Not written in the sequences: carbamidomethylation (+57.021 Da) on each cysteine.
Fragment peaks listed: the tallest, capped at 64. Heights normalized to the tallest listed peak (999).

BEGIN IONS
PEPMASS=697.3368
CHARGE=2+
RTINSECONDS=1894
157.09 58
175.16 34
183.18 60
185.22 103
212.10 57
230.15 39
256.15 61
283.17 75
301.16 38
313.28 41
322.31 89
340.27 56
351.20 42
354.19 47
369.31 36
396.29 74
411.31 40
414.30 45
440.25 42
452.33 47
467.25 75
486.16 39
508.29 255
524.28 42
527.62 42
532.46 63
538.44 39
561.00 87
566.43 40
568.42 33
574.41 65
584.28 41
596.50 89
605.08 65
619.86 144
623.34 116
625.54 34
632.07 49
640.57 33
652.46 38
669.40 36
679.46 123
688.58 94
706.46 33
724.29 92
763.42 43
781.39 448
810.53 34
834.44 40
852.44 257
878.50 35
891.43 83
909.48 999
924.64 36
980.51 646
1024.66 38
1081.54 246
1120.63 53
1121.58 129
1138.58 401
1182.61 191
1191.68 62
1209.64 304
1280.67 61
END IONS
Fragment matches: 175.16 is y1 +R | 322.31 is y2 +F | 508.29 is y4 +GE | 623.34 is y5 +D | 724.29 is y6 +T | 781.39 is y7 +G | 852.44 is y8 +A | 909.48 is y9 +G | 980.51 is y10 +A | 1081.54 is y11 +T | 1138.58 is y12 +G | 1209.64 is y13 +A | 1280.67 is y14 +A | 185.22 is b2 +LA | 256.15 is b3 +A | 313.28 is b4 +G | 414.30 is b5 +T | 706.46 is y6-H2O | 763.42 is y7-H2O | 834.44 is y8-H2O | 891.43 is y9-H2O | 1120.63 is y12-H2O | 1121.58 is y12-NH3 | 561.00 is y12-H2O++ | 596.50 is y13-H2O++ | 396.29 is b5-H2O | 467.25 is b6-H2O | 524.28 is b7-H2O | 652.46 is b9-H2O | 688.58 is precursor-H2O++
Peptide call: LAAGTAGAGTDGEFR (near certain, 99%)
Mods: none | Elemental formula: C58H92N18O22 | Precursor mass error: -3.1 ppm | Termini: one end was not made by the enzyme | Order taken from the database: G12-E13

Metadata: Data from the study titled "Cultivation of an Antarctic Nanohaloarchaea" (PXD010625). Experimental condition: run type: fraction series; organism: Candidatus Nanohaloarchaeum antarcticus with Halorubrum lacusprofundi (enrichment co-culture); material: cells (whole cell protein extract); extract: SDS-PAGE gel slice, in-gel trypsin digest; fraction: gel slice 175-315 kDa. Cleavage enzyme: trypsin. The measurements were made on Orbitrap Fusion Lumos. Fragments were measured at unit resolution, so match them within 0.5 m/z.